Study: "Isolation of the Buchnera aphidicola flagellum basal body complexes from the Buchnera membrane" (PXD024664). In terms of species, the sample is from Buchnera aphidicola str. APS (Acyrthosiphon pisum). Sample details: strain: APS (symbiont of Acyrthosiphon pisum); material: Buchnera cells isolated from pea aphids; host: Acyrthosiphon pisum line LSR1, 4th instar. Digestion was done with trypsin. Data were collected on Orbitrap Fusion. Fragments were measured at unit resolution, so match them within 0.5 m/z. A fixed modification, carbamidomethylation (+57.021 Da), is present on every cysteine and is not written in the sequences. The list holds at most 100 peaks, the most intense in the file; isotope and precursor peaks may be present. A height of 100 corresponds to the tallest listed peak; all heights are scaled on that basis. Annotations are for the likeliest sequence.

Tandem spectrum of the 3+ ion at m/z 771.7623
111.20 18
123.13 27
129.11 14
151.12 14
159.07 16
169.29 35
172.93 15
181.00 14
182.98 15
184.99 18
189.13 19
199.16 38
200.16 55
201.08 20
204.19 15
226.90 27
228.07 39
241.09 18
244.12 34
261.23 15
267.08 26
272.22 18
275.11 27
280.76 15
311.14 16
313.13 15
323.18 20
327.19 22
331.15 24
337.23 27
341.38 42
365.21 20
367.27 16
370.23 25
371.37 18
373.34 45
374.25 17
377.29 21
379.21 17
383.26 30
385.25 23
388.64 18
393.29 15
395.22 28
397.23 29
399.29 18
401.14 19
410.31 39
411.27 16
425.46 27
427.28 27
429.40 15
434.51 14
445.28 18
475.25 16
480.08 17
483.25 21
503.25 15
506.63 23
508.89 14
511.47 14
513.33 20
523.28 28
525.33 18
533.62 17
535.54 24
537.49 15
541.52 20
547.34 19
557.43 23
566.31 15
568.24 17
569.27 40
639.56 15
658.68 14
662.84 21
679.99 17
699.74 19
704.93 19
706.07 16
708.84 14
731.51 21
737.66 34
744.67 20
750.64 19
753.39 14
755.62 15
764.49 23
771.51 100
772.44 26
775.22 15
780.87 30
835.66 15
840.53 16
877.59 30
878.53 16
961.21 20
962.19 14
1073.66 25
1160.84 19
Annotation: 204.19 -> y2+ +GK, 275.11 -> y3+ +A, 535.54 -> y5+ +FL, 764.49 -> y7+ +TQ, 877.59 -> y8+ +I, 1073.66 -> y10+ +PV, 537.49 -> y10++, 1160.84 -> y11+ +S, 737.66 -> y14++ +PSE, 228.07 -> b2+ +NL, 840.53 -> b8+, 129.11 -> y1-H2O+, 679.99 -> y13-H2O++, 200.16 -> a2+, 313.13 -> a3+, 878.53 -> y8+ iso1
Best hit: NLISIAVEPSESPVITQFLAGK (prob. 0.99)
Chemical formula: C105H173N25O33
Monoisotopic mass: 2312.2628 Da
Mass error: +1.0 ppm
Bonds covered: 9 of 21
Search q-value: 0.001
Protein: Cysteine synthase (cysK, P57171)
Protein positions: 197-218
Neutral mass: 2312.265 Da
Residues the ladder does not order: N1-L2, I3-E8, P9-E11, P13-V14, T16-Q17, F18-L19, G21-K22